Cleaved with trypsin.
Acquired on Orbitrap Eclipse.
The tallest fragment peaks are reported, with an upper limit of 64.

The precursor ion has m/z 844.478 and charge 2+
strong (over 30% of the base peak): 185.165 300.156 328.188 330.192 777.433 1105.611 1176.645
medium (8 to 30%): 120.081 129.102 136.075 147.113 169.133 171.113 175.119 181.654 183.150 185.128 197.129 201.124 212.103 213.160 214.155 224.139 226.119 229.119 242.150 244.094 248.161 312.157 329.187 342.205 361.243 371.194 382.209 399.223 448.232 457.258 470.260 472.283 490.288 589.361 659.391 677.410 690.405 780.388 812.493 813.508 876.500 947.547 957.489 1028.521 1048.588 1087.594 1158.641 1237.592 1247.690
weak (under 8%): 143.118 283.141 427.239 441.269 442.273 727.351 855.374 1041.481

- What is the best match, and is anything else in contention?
  VLDLAAGTAVSTVELTK
Assignment confidence: confident

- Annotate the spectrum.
  y1 = 147.11; y2 = 248.16; y3 = 361.24; y4 = 490.29; y5 = 589.36; y6 = 690.41; y7 = 777.43; y8 = 876.50; y9 = 947.55; y10 = 1048.59; y11 = 1105.61; y12 = 1176.65; y13 = 1247.69; b2 = 213.16; b3 = 328.19; b4 = 441.27; y1-H2O = 129.10; y4-H2O = 472.28; y11-H2O = 1087.59; y12-H2O = 1158.64; a2 = 185.17; int(AV-CO) = 143.12; int(AV) = 171.11; int(LA) = 185.13; int(TV) = 201.12; int(LD) = 229.12; int(DLA) = 300.16; int(LDL) = 342.21; int(DLAA) = 371.19

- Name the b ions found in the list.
  b2, b3 and b4.